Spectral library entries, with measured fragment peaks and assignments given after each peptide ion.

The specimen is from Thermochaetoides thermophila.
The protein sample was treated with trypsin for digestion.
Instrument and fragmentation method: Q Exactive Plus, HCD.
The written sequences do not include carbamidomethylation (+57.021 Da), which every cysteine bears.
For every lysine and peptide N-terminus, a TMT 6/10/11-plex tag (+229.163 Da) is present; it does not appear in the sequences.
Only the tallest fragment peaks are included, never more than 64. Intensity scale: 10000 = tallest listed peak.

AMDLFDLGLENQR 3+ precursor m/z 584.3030
```
[120.080,7183] = imm(F)
[136.075,5308]
[173.463,1421]
[173.472,1298]
[175.119,2527] = y(1)
[183.149,718]
[201.123,867]
[230.170,1138] = tag ion
[248.180,2296]
[263.102,1085] = FD internal
[278.155,950]
[373.218,1366]
[376.274,2135]
[383.154,780]
[417.219,1758] = y(3)
[458.250,1161]
[473.327,876]
[474.238,745]
[481.288,707]
[489.358,1180]
[522.806,530]
[531.813,853]
[532.364,612]
[533.282,591]
[538.276,813]
[546.262,3621] = y(4)
[547.273,7207] = b(3)
[555.302,6655]
[560.397,1078]
[574.837,1229]
[588.331,992]
[588.834,10000]
[659.346,2061] = y(5)
[660.357,7173] = b(4)
[668.387,1071]
[673.479,734]
[680.350,1813]
[699.344,544] = y(6)-NH3
[702.349,5005]
[716.367,8418] = y(6)
[723.427,573]
[739.424,1765]
[745.183,515]
[745.433,537]
[750.424,775]
[763.932,675]
[773.191,692]
[777.194,1266]
[777.443,2006]
[805.712,612]
[805.962,679]
[807.424,961] = b(5)
[821.425,530]
[829.450,1768] = y(7)
[849.417,5186]
[864.411,514]
[880.468,1160]
[922.452,8423] = b(6)
[944.476,1759] = y(8)
[951.502,3210]
[1012.481,1598]
[1035.919,699]
[1083.516,2109]
[1092.559,1191] = b(8)
```
Confidence: firm

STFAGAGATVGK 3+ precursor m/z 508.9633
```
[110.071,296]
[120.081,243] = imm(F)
[155.081,211] = AT-H2O internal
[155.118,153]
[173.092,188] = AT internal
[173.128,806] = TV-CO internal
[173.469,454]
[175.118,195]
[183.113,169] = TV-H2O internal
[186.087,196] = GAG internal
[201.123,265] = TV internal
[212.103,811] = GAT-H2O internal
[230.113,273] = GAT internal
[230.170,1160] = tag ion
[248.180,731]
[283.141,152]
[283.176,268]
[318.680,336]
[333.194,222]
[343.253,184]
[343.721,144] = y(5)-H2O²⁺
[347.191,811]
[376.275,1226] = y(1)
[382.710,994]
[397.222,235]
[411.220,942]
[418.249,378] = b(2)
[432.294,399]
[433.296,10000] = y(2)
[452.322,393]
[479.250,182]
[488.257,178]
[494.334,199]
[497.260,307]
[503.295,184]
[523.794,669]
[531.362,168]
[532.365,3091] = y(3)
[537.322,165] = a(3)
[565.317,1199] = b(3)
[591.370,205]
[608.360,140] = a(4)
[621.342,218]
[633.412,2124] = y(4)
[636.055,192]
[636.353,1382] = b(4)
[683.930,601]
[684.430,624]
[684.936,799]
[685.434,847]
[692.375,189]
[693.376,4861] = b(5)
[704.449,235] = y(5)
[736.418,613] = a(6)
[743.461,453] = y(6)-H2O
[761.470,306] = y(6)
[764.413,2294] = b(6)
[820.434,154]
[821.434,3640] = b(7)
[864.477,371] = a(8)
[892.472,1199] = b(8)
[949.494,191]
[975.508,1343] = b(9)-H2O
[993.518,403] = b(9)
```
Confidence: firm